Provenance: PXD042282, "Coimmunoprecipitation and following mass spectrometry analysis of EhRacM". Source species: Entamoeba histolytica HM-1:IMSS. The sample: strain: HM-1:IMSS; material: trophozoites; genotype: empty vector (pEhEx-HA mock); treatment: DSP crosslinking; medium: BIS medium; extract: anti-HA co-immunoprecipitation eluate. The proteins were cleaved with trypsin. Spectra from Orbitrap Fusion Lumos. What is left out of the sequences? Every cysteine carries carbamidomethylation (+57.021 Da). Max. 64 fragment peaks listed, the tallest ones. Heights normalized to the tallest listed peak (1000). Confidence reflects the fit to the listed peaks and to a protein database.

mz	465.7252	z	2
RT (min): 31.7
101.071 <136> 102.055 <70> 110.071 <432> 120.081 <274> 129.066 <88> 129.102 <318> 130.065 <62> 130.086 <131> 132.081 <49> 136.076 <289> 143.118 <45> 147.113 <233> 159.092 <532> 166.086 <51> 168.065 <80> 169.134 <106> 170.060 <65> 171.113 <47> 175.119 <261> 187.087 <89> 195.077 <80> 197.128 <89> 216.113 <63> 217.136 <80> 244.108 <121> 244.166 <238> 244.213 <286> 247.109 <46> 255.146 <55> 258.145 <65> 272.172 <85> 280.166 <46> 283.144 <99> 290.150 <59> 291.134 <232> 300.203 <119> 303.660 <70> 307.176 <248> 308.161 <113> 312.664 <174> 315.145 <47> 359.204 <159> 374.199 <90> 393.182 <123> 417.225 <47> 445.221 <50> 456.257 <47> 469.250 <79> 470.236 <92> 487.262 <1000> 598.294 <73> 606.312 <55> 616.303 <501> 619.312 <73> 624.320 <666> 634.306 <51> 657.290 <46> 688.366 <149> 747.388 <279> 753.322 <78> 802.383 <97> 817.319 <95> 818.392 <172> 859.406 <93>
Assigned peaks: 101.071 is a2 | 102.055 is imm(E) | 129.066 is b2 | 159.092 is imm(W) | 175.119 is y1 | 255.146 is y2-NH3 | 272.172 is y2 | 315.145 is b3 | 359.204 is y3 | 393.182 is y6-NH3²⁺ | 469.250 is y4-H2O | 470.236 is y4-NH3 | 487.262 is y4 | 598.294 is y5-H2O | 616.303 is y5 | 802.383 is y6 | 859.406 is y7
Likeliest peptide: AGWEQSPR (99%)
Modified residues: none
Theoretical neutral mass: 929.4355 Da
Precursor mass error: +0.3 ppm
Bond coverage: 7 of 7
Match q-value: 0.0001
Protein match: Serine/threonine-protein phosphatase (EHI_011950, C4LTI9)
Location: 206-213
Neutral mass: 929.436 Da
Order not fixed by the main ion series: none